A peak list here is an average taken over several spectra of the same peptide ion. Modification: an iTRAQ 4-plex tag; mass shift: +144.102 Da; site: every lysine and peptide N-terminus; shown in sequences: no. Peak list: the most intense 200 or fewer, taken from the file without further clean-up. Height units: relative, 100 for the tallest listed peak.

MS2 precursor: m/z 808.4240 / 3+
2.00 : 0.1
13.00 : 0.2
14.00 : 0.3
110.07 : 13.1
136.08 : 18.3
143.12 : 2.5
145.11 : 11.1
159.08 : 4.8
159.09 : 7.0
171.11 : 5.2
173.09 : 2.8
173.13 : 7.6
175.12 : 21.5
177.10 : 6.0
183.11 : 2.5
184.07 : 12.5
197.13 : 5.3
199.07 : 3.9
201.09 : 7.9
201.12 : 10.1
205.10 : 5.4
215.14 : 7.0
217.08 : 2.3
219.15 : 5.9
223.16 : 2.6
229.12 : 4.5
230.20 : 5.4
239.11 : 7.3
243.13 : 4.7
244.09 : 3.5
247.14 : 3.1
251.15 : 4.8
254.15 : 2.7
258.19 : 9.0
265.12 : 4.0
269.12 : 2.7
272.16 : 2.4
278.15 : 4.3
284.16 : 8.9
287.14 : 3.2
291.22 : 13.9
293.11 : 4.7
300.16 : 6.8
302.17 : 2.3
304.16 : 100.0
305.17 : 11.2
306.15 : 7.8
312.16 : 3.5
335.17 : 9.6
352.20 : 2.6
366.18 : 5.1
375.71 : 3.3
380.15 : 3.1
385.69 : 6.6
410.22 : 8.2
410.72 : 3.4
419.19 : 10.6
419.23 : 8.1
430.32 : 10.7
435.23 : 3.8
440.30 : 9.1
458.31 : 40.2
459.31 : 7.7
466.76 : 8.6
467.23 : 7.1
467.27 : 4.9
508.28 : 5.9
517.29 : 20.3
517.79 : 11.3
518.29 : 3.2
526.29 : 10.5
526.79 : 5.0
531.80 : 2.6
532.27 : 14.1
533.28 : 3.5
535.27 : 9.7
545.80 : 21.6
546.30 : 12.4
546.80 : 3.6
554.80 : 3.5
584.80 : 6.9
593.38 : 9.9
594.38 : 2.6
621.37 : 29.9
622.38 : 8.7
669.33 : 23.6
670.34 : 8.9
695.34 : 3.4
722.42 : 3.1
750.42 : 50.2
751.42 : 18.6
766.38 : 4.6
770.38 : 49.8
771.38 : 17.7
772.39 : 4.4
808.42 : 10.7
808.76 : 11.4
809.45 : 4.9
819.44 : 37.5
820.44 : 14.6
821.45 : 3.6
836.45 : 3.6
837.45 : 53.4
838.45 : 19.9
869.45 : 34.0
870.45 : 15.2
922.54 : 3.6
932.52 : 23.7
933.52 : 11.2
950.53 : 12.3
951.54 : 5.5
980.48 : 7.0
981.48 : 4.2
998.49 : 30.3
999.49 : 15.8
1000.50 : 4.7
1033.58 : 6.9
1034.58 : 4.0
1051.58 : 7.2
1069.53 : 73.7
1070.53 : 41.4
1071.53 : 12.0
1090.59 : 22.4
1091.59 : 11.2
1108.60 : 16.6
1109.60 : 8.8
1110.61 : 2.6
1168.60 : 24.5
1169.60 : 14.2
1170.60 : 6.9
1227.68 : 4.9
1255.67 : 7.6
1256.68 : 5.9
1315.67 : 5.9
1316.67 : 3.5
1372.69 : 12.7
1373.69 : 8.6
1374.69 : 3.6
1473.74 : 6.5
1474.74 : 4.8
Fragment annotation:
- 304.16: y(2)
- 1069.53: y(9)
- 837.45: b(6)
- 750.42: b(5)
- 770.38: y(6)
- 1070.53: y(9) isotope
- 458.31: b(3)
- 819.44: b(6)-18
- 869.45: y(7)
- 998.49: y(8)
- 621.37: b(4)
- 1168.60: y(10)
- 932.52: b(7)-18
- 669.33: y(5)
- 1090.59: b(9)-18
- 175.12: y(1)
- 838.45: b(6) isotope
- 751.42: b(5) isotope
- 136.08: Imm-Y
- 771.38: y(6) isotope
- 1108.60: b(9)
- 999.49: y(8) isotope
- 870.45: y(7) isotope
- 820.44: b(6)-18 isotope
- 1169.60: y(10) isotope
- 532.27: y(4)
- 110.07: Imm-H
- 1372.69: y(12)
- 950.53: b(7)
- 1071.53: y(9) 2nd isotope
- 808.76: precursor^3+ isotope
- 305.17: y(2) isotope
- 933.52: b(7)-18 isotope
- 1091.59: b(9)-18 isotope
- 145.11: intact tag
- 430.32: a(3)
- 808.42: precursor^3+
- 419.19: y(3)
- 201.12: int SL
- 593.38: a(4)
- 535.27: y(9)^2+
- 335.17: y(5)^2+
- 440.30: b(3)-18
- 258.19: b(1)
- 284.16: int SLT-18
- 670.34: y(5) isotope
- 1109.60: b(9) isotope
- 622.38: b(4) isotope
- 1373.69: y(12) isotope
- 419.23: int LTGF
- 201.09: int AE
- 306.15: int TGF
- 459.31: b(3) isotope
- 1255.67: b(10)
- 173.13: int SL-28
- 239.11: int TH
- 1051.58: b(8)
- 467.23: int EVTH
- 215.14: int LT
- 980.48: y(8)-18
- 1033.58: b(8)-18
- 584.80: y(10)^2+
- 1170.60: y(10) 2nd isotope
- 300.16: int VAE
- 385.69: y(6)^2+
- 1473.74: y(13)
- 177.10: int GF-28
- 1256.68: b(10) isotope
- 1315.67: y(11)
- 219.15: int FV-28
- 951.54: b(7) isotope
- 205.10: int GF
- 230.20: a(1)
- 197.13: int LT-18
- 171.11: int VA
- 366.18: int HLD
- 1227.68: a(10)
- 809.45: a(6)
- 1474.74: y(13) isotope
- 251.15: int HL
- 159.08: int TG
- 293.11: int YE
- 1000.50: y(8) 2nd isotope
- 229.12: int EV
- 772.39: y(6) 2nd isotope
- 981.48: y(8)-18 isotope
- 265.12: int YE-28
- 1034.58: b(8)-18 isotope
- 199.07: int ES-18
- 435.23: y(7)^2+
- 1374.69: y(12) 2nd isotope
- 821.45: b(6)-18 2nd isotope
- 922.54: a(7)
- 533.28: y(4) isotope
- 1316.67: y(11) isotope
- 287.14: y(2)-17
- 722.42: a(5)
- 380.15: int YES
- 247.14: int FV
- 173.09: int AE-28
- 254.15: int LTG-18
- 594.38: a(4) isotope
- 1110.61: b(9) 2nd isotope
- 352.20: int THL
- 223.16: int HL-28
- 183.11: int SL-18
- 143.12: int VA-28
- 272.16: int LTG
- 217.08: int ES
- 302.17: int SLT
Interpretation: ISLYESLTGFVAEVTHLDER - 99%
Residues the ladder does not order: S2-L3

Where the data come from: Derived from Plasmodium falciparum. Fragmentation technique: HCD.